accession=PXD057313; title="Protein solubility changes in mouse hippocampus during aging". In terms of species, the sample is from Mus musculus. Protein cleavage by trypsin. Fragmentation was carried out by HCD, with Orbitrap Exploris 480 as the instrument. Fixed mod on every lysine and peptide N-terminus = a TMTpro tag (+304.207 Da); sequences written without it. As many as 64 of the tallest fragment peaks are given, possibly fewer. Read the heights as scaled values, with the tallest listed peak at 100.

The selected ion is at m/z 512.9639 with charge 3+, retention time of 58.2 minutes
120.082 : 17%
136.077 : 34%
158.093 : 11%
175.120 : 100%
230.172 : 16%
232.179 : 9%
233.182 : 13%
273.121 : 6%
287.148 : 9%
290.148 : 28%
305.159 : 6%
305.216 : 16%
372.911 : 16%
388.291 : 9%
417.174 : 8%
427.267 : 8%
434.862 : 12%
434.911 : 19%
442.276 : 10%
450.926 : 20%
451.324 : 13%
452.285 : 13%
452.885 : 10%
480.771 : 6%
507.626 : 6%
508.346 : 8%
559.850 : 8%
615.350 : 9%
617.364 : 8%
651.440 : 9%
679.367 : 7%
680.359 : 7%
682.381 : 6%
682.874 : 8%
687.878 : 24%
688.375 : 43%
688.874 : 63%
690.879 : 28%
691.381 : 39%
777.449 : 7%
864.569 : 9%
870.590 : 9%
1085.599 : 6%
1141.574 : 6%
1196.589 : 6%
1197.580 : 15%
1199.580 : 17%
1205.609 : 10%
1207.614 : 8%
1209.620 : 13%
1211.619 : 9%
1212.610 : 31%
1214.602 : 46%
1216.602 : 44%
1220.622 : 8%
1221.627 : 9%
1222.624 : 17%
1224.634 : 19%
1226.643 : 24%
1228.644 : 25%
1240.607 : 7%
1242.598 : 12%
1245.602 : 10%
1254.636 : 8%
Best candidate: FYAKDER
Certainty: 95%
PTMs: only the fixed ones | Chemical formula: C58[13C]14H111N13[15N]4O19 | Theoretical neutral mass: 1535.8593 Da | Mass error: +6.9 ppm | Intensity explained: 21% | Bonds covered: 5 of 6 | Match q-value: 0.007 | From protein: Cytosolic 5'-nucleotidase 1B (Nt5c1b, Q91YE9) | Protein's organism: Mus musculus | Precursor neutral mass: 1535.870 Da | Order not shown by the fragments: A3-K4
Fragment matches: 120.082 immonium F, 136.077 immonium Y, 158.093 y1-17, 175.120 y1, 305.216 tag ion, 452.285 b1, 559.850 b4^2+, 615.350 b2, 617.364 b5^2+, 1085.599 y6